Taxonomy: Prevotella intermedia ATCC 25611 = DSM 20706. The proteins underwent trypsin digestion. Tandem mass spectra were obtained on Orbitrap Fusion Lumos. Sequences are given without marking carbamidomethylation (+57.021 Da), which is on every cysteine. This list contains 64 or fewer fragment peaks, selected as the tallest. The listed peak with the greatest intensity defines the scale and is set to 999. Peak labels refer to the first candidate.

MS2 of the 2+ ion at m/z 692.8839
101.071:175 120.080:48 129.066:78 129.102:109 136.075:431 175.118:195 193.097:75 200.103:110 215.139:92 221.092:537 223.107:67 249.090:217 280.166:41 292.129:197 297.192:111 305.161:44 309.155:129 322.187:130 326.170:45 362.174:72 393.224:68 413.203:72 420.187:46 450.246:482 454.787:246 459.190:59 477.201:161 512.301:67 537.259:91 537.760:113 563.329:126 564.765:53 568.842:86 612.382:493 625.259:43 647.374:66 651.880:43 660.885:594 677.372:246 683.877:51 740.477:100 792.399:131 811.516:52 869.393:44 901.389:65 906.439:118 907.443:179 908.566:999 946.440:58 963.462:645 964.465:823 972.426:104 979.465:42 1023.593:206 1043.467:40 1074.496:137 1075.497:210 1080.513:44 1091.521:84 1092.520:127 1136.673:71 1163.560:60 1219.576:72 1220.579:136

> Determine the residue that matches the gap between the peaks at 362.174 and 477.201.
The spacing of 115.027 matches aspartate (D), whose residue mass is 115.027.

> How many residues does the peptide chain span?
Residue count: 12.

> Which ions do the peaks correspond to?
{"175.118": "y_1", "221.092": "a_2", "249.090": "b_2", "297.192": "internal PAK", "326.170": "internal LDP", "362.174": "b_3", "413.203": "b_4-CH4SO", "454.787": "y_8^2", "459.190": "b_4-H2O", "477.201": "b_4", "512.301": "y_9^2", "568.842": "y_10^2", "612.382": "y_5", "660.885": "precursor-CH4SO^2", "683.877": "precursor-H2O^2", "740.477": "y_6", "811.516": "y_7", "908.566": "y_8", "1023.593": "y_9", "1136.673": "y_10"}

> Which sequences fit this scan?
M[Oxidation]TLDPAKPLLNR
Est. probability: 99%

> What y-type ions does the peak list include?
y1, y5, y6, y7, y8, y9 and y10.

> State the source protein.
Penicillin-binding protein 2 (mrdA, A0A2A6EF68), residues 299 to 310; number of other genes with the same peptide: 2.

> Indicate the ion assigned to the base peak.
The peak at m/z 908.566 is the ion y_8, which here means the last 8 residues (PAKPLLNR), charge 1+.